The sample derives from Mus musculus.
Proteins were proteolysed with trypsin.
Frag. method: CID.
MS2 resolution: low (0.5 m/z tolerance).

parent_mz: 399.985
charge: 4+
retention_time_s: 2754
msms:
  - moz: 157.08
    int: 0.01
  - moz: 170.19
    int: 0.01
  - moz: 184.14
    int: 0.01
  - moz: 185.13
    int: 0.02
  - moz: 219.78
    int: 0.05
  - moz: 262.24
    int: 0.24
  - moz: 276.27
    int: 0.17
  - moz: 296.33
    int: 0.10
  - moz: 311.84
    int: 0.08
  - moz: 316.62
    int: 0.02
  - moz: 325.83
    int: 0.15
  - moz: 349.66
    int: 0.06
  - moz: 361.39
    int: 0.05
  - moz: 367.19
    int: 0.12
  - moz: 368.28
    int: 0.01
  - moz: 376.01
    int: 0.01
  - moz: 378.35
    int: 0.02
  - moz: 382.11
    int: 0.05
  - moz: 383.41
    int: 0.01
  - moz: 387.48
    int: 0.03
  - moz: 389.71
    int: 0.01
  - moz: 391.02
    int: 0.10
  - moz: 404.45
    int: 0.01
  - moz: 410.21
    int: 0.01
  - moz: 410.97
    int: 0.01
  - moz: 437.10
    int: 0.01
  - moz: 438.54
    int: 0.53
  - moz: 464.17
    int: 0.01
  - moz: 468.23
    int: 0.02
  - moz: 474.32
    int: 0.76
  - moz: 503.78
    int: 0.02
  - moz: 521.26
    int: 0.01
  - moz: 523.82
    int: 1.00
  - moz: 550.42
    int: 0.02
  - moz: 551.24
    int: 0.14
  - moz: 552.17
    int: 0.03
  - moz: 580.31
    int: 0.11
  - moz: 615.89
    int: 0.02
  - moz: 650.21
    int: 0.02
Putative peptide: [TMT6plex]-HALVAGIDRYPR 0.99
Elemental formula: C69[13C]4H118N21[15N]O18
Share of listed intensity explained: 82%
Cleavages seen: 6 of 11
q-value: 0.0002
Taxon: Mus musculus
Neutral mass: 1595.911 Da
Order taken from the database: G6-D8, R9-R12
Identified fragments: 296.33 y4++; 438.54 y7++; 474.32 y8++; 523.82 y9++; 349.66 y9+++; 580.31 y10++; 387.48 y10+++; 367.19 b1; 219.78 b2++; 551.24 b3; 276.27 b3++; 325.83 b4++; 361.39 b5++; 503.78 b8++; 368.28 b1 isotope; 552.17 b3 isotope